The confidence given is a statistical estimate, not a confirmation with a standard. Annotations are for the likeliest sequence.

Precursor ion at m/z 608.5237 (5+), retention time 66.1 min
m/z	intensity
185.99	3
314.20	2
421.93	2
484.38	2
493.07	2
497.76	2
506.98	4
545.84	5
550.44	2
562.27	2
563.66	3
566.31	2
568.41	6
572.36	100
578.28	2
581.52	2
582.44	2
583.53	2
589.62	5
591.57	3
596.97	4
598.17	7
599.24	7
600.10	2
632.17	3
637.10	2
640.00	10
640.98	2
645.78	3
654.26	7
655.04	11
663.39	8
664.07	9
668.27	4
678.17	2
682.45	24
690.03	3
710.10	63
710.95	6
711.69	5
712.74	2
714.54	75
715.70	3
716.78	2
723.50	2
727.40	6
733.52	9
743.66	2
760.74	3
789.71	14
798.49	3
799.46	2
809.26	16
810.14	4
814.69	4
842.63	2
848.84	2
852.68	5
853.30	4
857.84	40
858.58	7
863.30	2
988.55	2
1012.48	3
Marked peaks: 314.20 is b3 | 484.38 is b5 | 572.36 is y15³⁺ | 599.24 is b6 | 600.10 is b6 M+1 | 663.39 is b13²⁺ | 668.27 is b7-H2O | 733.52 is y20³⁺ | 809.26 is y14²⁺ | 857.84 is y15²⁺
Top candidate: GQQGLDSRPGESLPPVDFDKLKADLVEK
Probability correct: 90%
Other contenders: -
Mods: none
Formula: C133H216N36O45
Calculated mass: 3037.5720 Da
Explained intensity: 35%
Bonds covered: 6 of 27
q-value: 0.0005
Neutral mass: 3037.582 Da
Order not shown by the fragments: G1-Q3, G4-L5, S7-R8, P9-L13, P15-K28

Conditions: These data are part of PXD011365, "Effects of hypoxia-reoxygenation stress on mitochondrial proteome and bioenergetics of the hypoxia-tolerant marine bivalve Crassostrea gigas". This one is from Magallana gigas. Conditions of this sample: material: gill mitochondria. Peptides were generated by digestion with trypsin. Fragmentation type: CID. Fragment tolerance: 0.5 m/z.